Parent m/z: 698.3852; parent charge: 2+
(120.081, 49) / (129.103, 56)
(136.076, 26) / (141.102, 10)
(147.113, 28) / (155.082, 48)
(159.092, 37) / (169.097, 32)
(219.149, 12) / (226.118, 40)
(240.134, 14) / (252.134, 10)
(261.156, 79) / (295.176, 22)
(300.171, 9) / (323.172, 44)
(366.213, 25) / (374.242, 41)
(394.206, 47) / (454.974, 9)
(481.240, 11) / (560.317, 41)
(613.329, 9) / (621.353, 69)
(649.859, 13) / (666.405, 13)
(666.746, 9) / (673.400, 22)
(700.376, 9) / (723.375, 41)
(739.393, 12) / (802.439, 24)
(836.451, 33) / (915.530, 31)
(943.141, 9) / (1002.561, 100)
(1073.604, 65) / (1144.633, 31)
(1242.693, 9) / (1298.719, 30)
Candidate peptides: {"PGPAASLELWLNK": "99%"}
Modified residues: none | Monoisotopic mass: 1394.7558 Da | Mass error: +0.0 ppm | Intensity explained: 86% | Bond coverage: 12 of 12 | Protein: ADP-ribosylation factor-binding protein GGA2 (GGA2, Q9UJY4) | Residues: 20-32 | Protein's organism: Homo sapiens | Observed mass: 1394.756 Da
Annotated peaks:
(120.081, 49) n/a / (129.103, 56) y1-H2O
(136.076, 26) n/a / (141.102, 10) PA-CO internal
(147.113, 28) y1 / (155.082, 48) b2
(159.092, 37) W immonium / (169.097, 32) PA internal
(219.149, 12) n/a / (226.118, 40) GPA internal
(240.134, 14) PAA internal / (252.134, 10) b3
(261.156, 79) y2 / (295.176, 22) a4
(300.171, 9) LW internal / (323.172, 44) b4
(366.213, 25) a5 / (374.242, 41) y3
(394.206, 47) b5 / (454.974, 9) n/a
(481.240, 11) b6 / (560.317, 41) y4
(613.329, 9) n/a / (621.353, 69) y11++
(649.859, 13) y12++ / (666.405, 13) n/a
(666.746, 9) n/a / (673.400, 22) y5
(700.376, 9) n/a / (723.375, 41) b8
(739.393, 12) n/a / (802.439, 24) y6
(836.451, 33) b9 / (915.530, 31) y7
(943.141, 9) n/a / (1002.561, 100) y8
(1073.604, 65) y9 / (1144.633, 31) y10
(1242.693, 9) n/a / (1298.719, 30) y12

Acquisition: Sample source (organism): Homo sapiens. How were the ions fragmented? By HCD.